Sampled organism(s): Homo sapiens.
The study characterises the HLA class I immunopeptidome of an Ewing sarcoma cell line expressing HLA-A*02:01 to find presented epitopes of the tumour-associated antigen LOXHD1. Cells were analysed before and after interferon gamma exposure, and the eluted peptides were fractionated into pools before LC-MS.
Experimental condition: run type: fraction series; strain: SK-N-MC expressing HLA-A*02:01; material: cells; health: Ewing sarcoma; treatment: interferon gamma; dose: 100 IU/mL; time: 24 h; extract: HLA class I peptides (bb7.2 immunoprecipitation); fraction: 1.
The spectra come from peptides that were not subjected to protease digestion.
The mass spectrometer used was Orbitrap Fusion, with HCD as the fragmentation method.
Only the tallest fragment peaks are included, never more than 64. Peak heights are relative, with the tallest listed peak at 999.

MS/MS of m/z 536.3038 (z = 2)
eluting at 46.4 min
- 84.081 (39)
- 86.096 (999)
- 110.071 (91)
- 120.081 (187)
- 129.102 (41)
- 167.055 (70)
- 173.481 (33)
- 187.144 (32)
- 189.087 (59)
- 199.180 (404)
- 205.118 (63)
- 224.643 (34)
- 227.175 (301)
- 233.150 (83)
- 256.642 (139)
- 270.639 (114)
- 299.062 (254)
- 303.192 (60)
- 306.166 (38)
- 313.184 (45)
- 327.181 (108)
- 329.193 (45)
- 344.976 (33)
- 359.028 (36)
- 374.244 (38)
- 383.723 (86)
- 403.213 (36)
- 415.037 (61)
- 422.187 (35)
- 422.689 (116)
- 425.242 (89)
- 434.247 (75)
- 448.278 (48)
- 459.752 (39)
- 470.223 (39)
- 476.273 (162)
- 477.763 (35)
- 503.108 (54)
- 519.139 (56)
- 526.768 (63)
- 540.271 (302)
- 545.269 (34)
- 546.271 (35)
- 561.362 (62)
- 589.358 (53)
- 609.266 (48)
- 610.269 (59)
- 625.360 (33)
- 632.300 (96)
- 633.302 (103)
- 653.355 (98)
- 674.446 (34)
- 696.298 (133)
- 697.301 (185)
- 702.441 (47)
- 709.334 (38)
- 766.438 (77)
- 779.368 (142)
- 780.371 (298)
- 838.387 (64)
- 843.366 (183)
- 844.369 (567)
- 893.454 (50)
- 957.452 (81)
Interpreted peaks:
205.12 → y2
306.17 → y3
403.21 → b3
540.27 → b4
270.64 → b4++
653.36 → b5
327.18 → b5++
766.44 → b6
383.72 → b6++
434.25 → b7++
477.76 → b8++
476.27 → b4-CH4SO
589.36 → b5-CH4SO
702.44 → b6-CH4SO
425.24 → b7-H2O++
625.36 → a5
86.10 → imm L/I
110.07 → imm H
Candidates, best first:
1. RM[Oxidation]VHILTSV (0.99)
Formula: C46H82N14O13S
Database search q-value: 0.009
Source protein: Ataxin-2 (ATXN2, Q99700)
Organism: Homo sapiens
Order taken from the database: R1-V3
Further peaks fit a co-eluting peptide: ILFSSEM[Oxidation]RA/2 at m/z 535.27, with b2 227.18, b3 374.24, y5 609.27, y6 696.30, y7 843.37